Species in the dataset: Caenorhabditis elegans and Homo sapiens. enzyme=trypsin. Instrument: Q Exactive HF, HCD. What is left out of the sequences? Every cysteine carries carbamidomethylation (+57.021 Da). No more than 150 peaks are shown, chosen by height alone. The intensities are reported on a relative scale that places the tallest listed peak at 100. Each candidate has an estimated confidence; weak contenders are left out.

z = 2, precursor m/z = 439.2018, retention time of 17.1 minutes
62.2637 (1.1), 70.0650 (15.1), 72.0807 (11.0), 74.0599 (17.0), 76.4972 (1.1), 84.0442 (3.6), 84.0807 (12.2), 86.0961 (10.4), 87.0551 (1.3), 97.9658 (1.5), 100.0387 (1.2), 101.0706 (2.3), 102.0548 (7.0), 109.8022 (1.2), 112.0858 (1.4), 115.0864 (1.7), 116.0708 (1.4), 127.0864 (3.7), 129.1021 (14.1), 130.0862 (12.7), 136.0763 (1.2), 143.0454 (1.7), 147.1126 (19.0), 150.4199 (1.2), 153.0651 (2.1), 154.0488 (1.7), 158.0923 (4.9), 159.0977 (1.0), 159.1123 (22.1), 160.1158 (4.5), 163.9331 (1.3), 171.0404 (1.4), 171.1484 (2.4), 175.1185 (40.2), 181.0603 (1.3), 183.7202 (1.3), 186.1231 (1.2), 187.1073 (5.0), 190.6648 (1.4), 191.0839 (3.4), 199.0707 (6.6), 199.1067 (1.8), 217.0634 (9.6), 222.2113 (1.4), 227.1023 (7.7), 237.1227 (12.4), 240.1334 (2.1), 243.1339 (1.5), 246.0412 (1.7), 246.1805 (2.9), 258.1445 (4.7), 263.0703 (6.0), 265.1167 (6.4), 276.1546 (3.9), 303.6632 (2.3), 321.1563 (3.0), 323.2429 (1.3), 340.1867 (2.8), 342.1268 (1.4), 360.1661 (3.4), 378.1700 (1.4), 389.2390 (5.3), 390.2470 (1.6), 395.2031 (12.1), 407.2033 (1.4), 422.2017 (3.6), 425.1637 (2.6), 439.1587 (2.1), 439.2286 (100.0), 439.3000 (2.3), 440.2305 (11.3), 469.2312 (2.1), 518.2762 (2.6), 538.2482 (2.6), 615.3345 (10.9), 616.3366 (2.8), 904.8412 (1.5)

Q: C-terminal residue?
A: Lysine, i.e. K.

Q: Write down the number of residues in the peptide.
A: It has 7 residues.

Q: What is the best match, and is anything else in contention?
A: M[Oxidation]DPELEK
How sure: confident, 99%
Not ruled out: nothing close

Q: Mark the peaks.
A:
147.1126 → y1
70.0650 → Imm-P
129.1021 → y1-H2O
130.0862 → y1-NH3
84.0807 → Imm-K-NH3
615.3345 → y5
86.0961 → Imm-L/I
102.0548 → Imm-E
199.0707 → b2-CH4SO
263.0703 → b2
389.2390 → y3
258.1445 → y2-H2O
276.1546 → y2
84.0442 → Imm-E-H2O
340.1867 → internal PEL
616.3366 → y5 isotope
518.2762 → y4
538.2482 → b5-CH4SO
425.1637 → b4-CH4SO
469.2312 → internal PELE
407.2033 → parent-CH4SO²⁺
342.1268 → internal DPE

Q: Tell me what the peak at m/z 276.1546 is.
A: m/z 276.1546: y2, the last 2 residues (EK), charge 1+.

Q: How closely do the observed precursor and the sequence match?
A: That is an error of -1.0 ppm, since the calculated m/z is 439.2022.

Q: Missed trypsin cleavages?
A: Missed cleavages: none.